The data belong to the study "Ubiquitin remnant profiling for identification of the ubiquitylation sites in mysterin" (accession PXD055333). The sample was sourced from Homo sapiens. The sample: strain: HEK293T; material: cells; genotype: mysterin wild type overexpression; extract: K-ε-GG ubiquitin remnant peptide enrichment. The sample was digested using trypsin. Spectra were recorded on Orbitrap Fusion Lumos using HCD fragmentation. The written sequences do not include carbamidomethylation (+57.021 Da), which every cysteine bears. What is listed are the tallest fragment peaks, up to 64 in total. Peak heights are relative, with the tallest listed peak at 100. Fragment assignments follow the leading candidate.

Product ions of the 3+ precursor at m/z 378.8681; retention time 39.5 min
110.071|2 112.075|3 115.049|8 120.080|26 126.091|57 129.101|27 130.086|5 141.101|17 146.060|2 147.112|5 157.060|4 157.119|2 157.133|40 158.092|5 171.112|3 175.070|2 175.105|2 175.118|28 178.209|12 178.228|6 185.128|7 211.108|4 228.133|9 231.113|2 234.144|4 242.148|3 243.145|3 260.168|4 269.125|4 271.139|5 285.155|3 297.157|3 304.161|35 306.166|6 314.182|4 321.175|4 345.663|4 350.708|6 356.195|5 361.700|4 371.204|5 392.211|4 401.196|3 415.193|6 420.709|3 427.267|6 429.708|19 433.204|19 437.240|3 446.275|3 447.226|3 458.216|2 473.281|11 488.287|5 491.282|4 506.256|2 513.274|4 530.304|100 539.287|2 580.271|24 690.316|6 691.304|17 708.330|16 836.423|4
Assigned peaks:
175.118 → y(1)
304.161 → y(2)
433.204 → y(3)
580.271 → y(4)
708.330 → y(5)
185.128 → b(2)
427.267 → b(3)
158.092 → y(1)-17
415.193 → y(3)-18
690.316 → y(5)-18
691.304 → y(5)-17
345.663 → y(5)-18^2+
157.133 → a(2)
120.080 → imm(F)
Candidate sequences:
  ALK[GG]QFEER (confidence 99%)
Share of listed intensity explained: 37%
Backbone bonds with an ion: 6 of 7
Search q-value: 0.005
Neutral mass: 1133.582 Da
Order not fixed by the main ion series: A1-L2